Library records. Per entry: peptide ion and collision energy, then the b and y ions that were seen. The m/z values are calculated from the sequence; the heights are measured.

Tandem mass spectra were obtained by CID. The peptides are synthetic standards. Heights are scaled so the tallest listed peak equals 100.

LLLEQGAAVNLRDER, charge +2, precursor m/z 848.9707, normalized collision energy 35
(304.162, 33) (y2)
(340.259, 2) (b3)
(419.188, 4) (y3)
(451.246, 1) (y7^2+)
(469.302, 2) (b4)
(522.283, 2) (y9^2+)
(550.794, 2) (y10^2+)
(575.290, 4) (y4)
(597.361, 4) (b5)
(614.823, 22) (y11^2+)
(654.382, 1) (b6)
(679.345, 5) (y12^2+)
(688.374, 3) (y5)
(697.394, 1) (b13^2+)
(725.419, 4) (b7)
(735.887, 9) (y13^2+)
(792.429, 10) (y14^2+)
(796.456, 4) (b8)
(802.417, 7) (y6)
(895.525, 4) (b9)
(901.485, 2) (y7)
(972.522, 5) (y8)
(1009.568, 2) (b10)
(1043.559, 1) (y9)
(1100.581, 4) (y10)
(1122.652, 2) (b11)
(1228.639, 2) (y11)
(1278.753, 5) (b12)
(1357.682, 1) (y12)
(1393.780, 100) (b13)
(1470.766, 1) (y13)
(1522.822, 21) (b14)
(1583.850, 1) (y14)

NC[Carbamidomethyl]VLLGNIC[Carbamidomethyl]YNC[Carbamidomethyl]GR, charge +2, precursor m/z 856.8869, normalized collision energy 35
(275.081, 5) (b2)
(374.149, 16) (b3)
(392.171, 5) (y3)
(487.233, 15) (b4)
(506.214, 16) (y4)
(557.232, 1) (y9^2+)
(600.317, 14) (b5)
(613.774, 1) (y10^2+)
(657.339, 4) (b6)
(669.277, 18) (y5)
(670.316, 3) (y11^2+)
(719.850, 3) (y12^2+)
(771.382, 5) (b7)
(799.865, 3) (y13^2+)
(829.308, 60) (y6)
(884.466, 21) (b8)
(942.392, 17) (y7)
(1044.496, 6) (b9)
(1056.435, 22) (y8)
(1113.456, 100) (y9)
(1207.560, 7) (b10)
(1226.541, 40) (y10)
(1321.603, 5) (b11)
(1339.625, 25) (y11)
(1438.693, 7) (y12)
(1481.633, 3) (b12)
(1538.655, 1) (b13)
(1598.724, 1) (y13)

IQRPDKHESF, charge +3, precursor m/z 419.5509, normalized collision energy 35
(166.086, 50) (y1)
(199.629, 1) (b3^2+)
(242.150, 7) (b2)
(248.156, 2) (b4^2+)
(253.118, 14) (y2)
(305.669, 10) (b5^2+)
(324.161, 67) (y5^2+)
(369.716, 10) (b6^2+)
(382.161, 7) (y3)
(398.251, 16) (b3)
(430.201, 2) (y7^2+)
(438.246, 9) (b7^2+)
(502.767, 38) (b8^2+)
(508.251, 76) (y8^2+)
(519.220, 10) (y4)
(546.283, 100) (b9^2+)
(572.281, 99) (y9^2+)
(610.331, 29) (b5)
(647.315, 6) (y5)
(738.426, 3) (b6)
(762.342, 1) (y6)
(859.394, 1) (y7)